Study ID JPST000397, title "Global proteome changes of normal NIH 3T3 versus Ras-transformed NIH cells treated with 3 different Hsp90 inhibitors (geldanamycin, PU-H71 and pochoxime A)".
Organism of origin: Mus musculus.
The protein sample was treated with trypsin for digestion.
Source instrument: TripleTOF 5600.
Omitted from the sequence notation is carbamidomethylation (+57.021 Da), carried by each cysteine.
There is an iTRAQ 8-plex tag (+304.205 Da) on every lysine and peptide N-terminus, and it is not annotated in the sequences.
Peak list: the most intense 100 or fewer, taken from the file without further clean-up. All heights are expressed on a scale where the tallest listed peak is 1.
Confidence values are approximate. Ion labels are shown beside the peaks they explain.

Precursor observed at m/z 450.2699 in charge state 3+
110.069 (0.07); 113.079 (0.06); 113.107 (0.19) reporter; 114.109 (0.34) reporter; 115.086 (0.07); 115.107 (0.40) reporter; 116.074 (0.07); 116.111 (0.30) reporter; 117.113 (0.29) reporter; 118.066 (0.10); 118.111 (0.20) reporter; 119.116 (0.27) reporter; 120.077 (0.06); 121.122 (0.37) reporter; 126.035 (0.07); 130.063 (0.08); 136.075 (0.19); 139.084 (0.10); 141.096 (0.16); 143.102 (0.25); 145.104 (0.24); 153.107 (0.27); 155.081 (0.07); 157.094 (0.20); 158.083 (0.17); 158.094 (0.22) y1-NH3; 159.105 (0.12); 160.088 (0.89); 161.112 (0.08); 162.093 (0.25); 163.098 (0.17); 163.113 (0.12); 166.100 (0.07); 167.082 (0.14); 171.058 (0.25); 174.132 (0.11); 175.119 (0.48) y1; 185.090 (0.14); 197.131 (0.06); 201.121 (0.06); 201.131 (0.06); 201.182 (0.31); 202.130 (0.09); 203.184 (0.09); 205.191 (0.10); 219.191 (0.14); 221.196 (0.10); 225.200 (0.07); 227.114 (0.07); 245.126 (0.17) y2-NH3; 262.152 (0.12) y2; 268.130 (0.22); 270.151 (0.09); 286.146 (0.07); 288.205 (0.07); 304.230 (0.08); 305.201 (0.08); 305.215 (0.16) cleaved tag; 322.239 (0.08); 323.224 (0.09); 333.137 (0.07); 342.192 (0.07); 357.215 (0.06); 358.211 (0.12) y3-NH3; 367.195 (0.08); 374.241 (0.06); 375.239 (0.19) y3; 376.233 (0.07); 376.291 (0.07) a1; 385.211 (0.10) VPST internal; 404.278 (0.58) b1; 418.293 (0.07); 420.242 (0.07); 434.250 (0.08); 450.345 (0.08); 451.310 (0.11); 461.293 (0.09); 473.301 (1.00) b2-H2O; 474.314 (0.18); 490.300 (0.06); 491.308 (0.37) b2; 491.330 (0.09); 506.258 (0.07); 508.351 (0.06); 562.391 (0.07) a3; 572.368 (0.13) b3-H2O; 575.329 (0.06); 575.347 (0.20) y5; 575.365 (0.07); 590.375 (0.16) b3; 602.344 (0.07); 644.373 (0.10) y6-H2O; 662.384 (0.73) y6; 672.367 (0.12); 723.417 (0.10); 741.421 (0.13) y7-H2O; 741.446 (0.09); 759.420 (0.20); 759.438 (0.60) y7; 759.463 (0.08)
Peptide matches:
- VSVPSTVISR (99%)
Intensity explained: 48%; Cleavages seen: 8 of 9; From protein: Ankyrin repeat domain-containing protein 17 (Ankrd17, Q99NH0); Location: 1726-1735; Protein's organism: Mus musculus; Observed mass: 1347.788 Da